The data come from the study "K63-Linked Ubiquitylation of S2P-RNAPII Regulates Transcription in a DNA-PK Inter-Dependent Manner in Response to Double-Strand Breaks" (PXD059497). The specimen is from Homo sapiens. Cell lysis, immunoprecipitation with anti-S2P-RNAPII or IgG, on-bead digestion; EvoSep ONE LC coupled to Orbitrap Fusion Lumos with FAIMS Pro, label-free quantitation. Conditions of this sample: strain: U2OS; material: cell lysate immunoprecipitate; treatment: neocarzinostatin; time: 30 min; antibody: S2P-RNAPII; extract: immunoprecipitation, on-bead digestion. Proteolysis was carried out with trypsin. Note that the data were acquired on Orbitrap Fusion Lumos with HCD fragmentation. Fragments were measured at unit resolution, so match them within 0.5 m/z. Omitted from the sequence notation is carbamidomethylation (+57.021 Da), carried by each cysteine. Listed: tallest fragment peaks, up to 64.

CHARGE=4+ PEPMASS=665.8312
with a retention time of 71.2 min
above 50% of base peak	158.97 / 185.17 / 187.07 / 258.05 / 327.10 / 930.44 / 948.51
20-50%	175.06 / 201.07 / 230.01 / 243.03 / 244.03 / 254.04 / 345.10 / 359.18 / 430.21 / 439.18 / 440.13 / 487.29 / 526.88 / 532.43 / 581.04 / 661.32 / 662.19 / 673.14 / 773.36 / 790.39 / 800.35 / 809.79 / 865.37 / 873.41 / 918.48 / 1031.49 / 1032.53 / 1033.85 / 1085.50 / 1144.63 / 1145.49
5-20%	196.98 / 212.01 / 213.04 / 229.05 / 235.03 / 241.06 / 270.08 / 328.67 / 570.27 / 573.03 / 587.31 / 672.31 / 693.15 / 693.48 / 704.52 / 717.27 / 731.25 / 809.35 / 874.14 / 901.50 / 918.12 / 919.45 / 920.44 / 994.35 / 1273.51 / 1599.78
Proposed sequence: DAASLESQLQDTQELLQEETRQK
Confidence in the match: confident
Modified residues: none | Error: +0.8 ppm | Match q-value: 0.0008 | Source protein: Myosin-10 (MYH10, P35580) | Organism: Homo sapiens | Observed mass: 2659.296 Da | Order not shown by the fragments: D1-A2, L5-E6, D11-E14, T20-K23
Matched peaks:
b2	187.07
a2	158.97
b3	258.05
y15++	930.44
b4-H2O	327.10
y8	1031.49
b5-H2O	440.13
y14++	873.41
y9	1144.63
y13++	809.79
y6	790.39
y5	661.32
b4	345.10
a5	430.21
y13-H2O++	800.35
y6-NH3	773.36
y8 iso1	1032.53
y7	918.48
y9 iso1	1145.49
y4	532.43
b6	587.31
y16++	994.35
y10 or y22++	1273.51
y9++	573.03
y13-H2O	1599.78